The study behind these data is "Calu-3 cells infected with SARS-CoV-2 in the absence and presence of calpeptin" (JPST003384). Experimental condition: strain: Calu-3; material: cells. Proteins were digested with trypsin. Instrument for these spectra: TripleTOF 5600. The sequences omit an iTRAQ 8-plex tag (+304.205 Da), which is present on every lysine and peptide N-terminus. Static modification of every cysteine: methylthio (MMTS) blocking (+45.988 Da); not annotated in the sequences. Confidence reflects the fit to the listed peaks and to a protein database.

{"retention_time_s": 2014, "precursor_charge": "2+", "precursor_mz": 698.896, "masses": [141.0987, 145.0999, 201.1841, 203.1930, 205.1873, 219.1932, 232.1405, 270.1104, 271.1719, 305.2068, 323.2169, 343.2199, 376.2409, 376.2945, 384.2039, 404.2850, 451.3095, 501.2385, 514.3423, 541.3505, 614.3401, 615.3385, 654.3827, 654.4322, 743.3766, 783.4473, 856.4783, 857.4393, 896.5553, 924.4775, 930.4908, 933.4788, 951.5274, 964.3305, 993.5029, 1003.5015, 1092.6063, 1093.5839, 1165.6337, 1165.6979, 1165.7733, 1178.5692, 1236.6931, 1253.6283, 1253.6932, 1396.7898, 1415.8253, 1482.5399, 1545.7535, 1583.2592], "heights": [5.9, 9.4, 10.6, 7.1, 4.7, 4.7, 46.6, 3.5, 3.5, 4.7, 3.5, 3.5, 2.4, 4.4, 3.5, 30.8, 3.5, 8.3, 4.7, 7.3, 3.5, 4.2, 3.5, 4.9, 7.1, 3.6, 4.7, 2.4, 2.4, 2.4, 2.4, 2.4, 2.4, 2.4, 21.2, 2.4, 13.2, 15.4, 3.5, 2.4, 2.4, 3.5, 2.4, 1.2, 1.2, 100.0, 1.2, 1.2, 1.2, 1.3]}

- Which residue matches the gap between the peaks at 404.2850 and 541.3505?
  The residue mass of histidine (H) is 137.0589, which matches the gap of 137.0655.

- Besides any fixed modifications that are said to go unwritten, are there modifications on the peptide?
  No.

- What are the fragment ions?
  {"232.1405": "y2 +GR", "501.2385": "y5 +GPD", "614.3401": "y6 +I", "743.3766": "y7 +E", "993.5029": "y9 +HI", "404.2850": "b1 +V", "541.3505": "b2 +H", "654.4322": "b3 +I", "896.5553": "b5 +EI", "1165.6337": "b8 +GPD", "376.2945": "a1", "1396.7898": "precursor", "270.1104": "int. GPD"}

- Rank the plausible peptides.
    VHIEIGPDGR (confidence 98%)

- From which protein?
  Heterogeneous nuclear ribonucleoprotein H (HNRNPH1, P31943), residues 317 to 326 (shared; other genes: 2).

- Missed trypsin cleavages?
  None were missed.

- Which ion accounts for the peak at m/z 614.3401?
  The signal at m/z 614.3401 is annotated y6: the last 6 residues (IGPDGR), charge 1+.

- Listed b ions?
  b1, b2, b3, b5 and b8.